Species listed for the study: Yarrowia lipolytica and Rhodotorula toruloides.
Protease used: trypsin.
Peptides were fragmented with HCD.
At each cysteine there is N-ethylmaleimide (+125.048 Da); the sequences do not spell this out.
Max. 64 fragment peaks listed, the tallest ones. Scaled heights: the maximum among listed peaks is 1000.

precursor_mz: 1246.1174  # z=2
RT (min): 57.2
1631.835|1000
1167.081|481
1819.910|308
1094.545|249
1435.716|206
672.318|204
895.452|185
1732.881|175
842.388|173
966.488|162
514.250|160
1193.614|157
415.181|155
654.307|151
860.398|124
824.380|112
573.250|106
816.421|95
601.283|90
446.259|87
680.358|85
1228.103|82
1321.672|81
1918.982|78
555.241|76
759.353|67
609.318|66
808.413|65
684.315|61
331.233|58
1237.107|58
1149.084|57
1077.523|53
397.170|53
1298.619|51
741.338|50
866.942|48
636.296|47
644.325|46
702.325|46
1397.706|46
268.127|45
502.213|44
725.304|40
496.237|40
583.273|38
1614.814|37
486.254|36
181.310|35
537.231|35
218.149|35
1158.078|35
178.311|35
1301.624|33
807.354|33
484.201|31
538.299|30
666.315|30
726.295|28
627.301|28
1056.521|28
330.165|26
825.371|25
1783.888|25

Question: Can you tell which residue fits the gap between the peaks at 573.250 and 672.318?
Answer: It works out to 99.068, which fits valine (V) (residue mass 99.068).

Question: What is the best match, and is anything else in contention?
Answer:
1. ASPSTEVSTPVNQVQASQAYDLAK, probability 99%

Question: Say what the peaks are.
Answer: 218.149: y2, 330.165: int TEV, 331.233: y3, 415.181: int PSTE, 446.259: y4, 514.250: int PSTEV, 538.299: int PVNQV, 555.241: b6-H2O, 573.250: b6, 601.283: int PSTEVS, 609.318: y5, 644.325: a7, 654.307: b7-H2O, 672.318: b7, 680.358: y6, 741.338: b8-H2O, 759.353: b8, 808.413: y7, 816.421: y15^2+, 842.388: b9-H2O, 860.398: b9, 866.942: y16^2+, 895.452: y8, 966.488: y9, 1056.521: b11, 1077.523: y10-NH3, 1094.545: y10, 1158.078: y22-H2O^2+, 1167.081: y22^2+, 1193.614: y11, 1237.107: p-H2O^2+, 1298.619: b13, 1321.672: y12, 1435.716: y13, 1614.814: y15-NH3, 1631.835: y15, 1732.881: y16, 1819.910: y17, 1918.982: y18